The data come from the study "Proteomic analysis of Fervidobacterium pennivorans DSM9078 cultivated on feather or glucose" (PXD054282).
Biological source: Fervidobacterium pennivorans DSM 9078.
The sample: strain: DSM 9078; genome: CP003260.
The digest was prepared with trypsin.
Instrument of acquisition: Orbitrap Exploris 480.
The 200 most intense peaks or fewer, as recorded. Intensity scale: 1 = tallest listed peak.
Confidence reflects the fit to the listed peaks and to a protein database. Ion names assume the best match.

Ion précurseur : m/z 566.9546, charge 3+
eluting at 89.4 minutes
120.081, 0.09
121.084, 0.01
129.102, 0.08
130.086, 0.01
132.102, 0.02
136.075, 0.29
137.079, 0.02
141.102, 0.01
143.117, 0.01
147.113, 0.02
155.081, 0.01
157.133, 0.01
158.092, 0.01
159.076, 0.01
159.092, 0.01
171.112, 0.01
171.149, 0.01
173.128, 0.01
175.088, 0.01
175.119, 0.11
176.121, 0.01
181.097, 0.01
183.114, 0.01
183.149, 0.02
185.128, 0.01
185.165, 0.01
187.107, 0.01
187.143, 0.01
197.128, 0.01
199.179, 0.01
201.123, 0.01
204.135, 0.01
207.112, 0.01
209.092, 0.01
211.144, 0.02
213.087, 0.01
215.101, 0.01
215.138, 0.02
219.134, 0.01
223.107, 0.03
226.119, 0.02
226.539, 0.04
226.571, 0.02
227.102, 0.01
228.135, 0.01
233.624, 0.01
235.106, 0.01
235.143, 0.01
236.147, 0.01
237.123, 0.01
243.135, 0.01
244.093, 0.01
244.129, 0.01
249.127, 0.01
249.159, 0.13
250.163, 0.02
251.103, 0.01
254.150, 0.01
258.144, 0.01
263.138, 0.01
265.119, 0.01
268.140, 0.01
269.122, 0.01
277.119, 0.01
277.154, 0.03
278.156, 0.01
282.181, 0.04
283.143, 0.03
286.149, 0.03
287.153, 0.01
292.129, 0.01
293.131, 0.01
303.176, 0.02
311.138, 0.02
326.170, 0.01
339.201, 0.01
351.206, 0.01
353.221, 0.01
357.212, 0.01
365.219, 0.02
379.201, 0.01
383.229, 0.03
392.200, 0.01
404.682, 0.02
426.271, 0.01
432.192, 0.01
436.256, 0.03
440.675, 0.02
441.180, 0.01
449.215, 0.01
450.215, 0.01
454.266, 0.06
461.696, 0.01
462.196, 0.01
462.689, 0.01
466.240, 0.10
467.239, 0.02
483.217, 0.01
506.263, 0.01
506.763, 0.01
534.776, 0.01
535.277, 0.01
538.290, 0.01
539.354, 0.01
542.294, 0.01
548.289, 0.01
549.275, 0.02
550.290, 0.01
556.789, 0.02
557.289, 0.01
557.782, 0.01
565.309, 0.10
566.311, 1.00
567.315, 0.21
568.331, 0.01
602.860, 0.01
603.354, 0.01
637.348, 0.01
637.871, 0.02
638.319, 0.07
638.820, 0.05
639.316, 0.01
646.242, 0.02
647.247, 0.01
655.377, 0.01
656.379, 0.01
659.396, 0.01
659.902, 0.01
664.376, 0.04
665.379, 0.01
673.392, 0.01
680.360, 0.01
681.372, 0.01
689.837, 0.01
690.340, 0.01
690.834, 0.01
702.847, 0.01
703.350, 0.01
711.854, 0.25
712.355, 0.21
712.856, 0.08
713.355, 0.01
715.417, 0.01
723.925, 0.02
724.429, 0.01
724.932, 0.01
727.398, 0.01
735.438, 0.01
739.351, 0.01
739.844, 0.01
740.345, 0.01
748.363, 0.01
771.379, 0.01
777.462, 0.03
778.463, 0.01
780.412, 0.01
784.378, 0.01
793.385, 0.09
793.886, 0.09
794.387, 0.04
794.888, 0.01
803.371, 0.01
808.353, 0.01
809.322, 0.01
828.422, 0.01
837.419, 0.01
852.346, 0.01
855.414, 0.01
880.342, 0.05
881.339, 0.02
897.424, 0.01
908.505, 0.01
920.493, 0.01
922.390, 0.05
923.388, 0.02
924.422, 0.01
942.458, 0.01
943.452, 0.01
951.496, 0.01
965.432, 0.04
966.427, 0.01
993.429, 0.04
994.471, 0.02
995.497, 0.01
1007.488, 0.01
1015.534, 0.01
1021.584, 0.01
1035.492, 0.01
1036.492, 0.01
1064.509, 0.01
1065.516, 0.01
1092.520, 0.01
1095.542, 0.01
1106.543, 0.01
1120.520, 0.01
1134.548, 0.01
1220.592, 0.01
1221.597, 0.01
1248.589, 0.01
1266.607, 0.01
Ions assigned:
120.08  immonium F
121.08  immonium F iso1
136.08  immonium Y
137.08  immonium Y iso1
158.09  y1-NH3
175.12  y1
176.12  y1 iso1
233.62  y3(2+)
235.14  int(VY-CO)
237.12  int(YT-CO)
249.16  a2
250.16  a2 iso1
263.14  int(VY)
265.12  int(YT)
277.15  b2
278.16  b2 iso1
283.14  int(YF-CO)
286.15  y2-NH3
287.15  y2-NH3 iso1
292.13  int(YQ)
293.13  int(YQ) iso1
303.18  y2
311.14  int(YF)
449.22  y3-NH3
466.24  y3
467.24  y3 iso1
506.26  y8(2+)
506.76  y8(2+) iso1
556.79  y9(2+)
557.29  y9(2+) iso1
565.31  y4
638.32  y10(2+)
638.82  y10(2+) iso1
639.32  y10(2+) iso2
664.38  y5
665.38  y5 iso1
702.85  y11-H2O(2+)
703.35  y11-H2O(2+) iso1
711.85  y11(2+)
712.36  y11(2+) iso1
712.86  y11(2+) iso2
713.36  y11(2+) iso3
777.46  y6
778.46  y6 iso1
784.38  y12-H2O(2+)
793.39  y12(2+)
793.89  y12(2+) iso1
794.39  y12(2+) iso2
794.89  y12(2+) iso3
922.39  b7
923.39  b7 iso1
1095.54  y9-NH3
1106.54  a9
1134.55  b9
Peptide call: LYFYTPDIVVYQR and a sodium ion in place of a proton (+21.982 Da), position not fixed by the fragments
ID confidence: high
Alternative assignments: -
Source protein: ABC-type dipeptide transport system, periplasmic component (Ferpe_0409, H9UAK6) | Location: 199-211 | Protein's organism: Fervidobacterium pennivorans